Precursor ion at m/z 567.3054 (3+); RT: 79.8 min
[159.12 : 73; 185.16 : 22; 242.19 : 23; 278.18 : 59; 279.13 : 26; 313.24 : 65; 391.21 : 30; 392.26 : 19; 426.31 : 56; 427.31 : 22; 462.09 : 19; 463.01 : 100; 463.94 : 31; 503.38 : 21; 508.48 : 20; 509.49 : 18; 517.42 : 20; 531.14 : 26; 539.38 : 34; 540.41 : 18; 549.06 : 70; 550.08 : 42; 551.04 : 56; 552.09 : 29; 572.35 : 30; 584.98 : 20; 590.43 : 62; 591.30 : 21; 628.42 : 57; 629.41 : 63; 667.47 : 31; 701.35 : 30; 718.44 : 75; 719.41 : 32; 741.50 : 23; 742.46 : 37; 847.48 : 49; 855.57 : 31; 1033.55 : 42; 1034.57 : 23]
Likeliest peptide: IAQLLQWEQSEQVK
Probability correct: 99%
PTMs: none
Elemental formula: C76H122N20O24
Calculated mass: 1698.8941 Da
Mass error: +0.2 ppm
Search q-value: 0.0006
Ion assignments:
503.38	y4
590.43	y5
718.44	y6
847.48	y7
1033.55	y8
517.42	y8(2+)
185.16	b2
313.24	b3
426.31	b4
539.38	b5
667.47	b6
701.35	y6-NH3
508.48	y8-H2O(2+)
572.35	y5-H2O or y9-H2O(2+)
159.12	Imm-W
591.30	y5 13C
719.41	y6 13C
1034.57	y8 13C

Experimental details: Recorded for this sample: material: plasma extracellular vesicles. Digestion protease: trypsin. Mass spectrometer: Orbitrap Fusion Lumos. Fragmentation method: HCD. Low-resolution MS/MS; allow 0.5 m/z on fragment masses.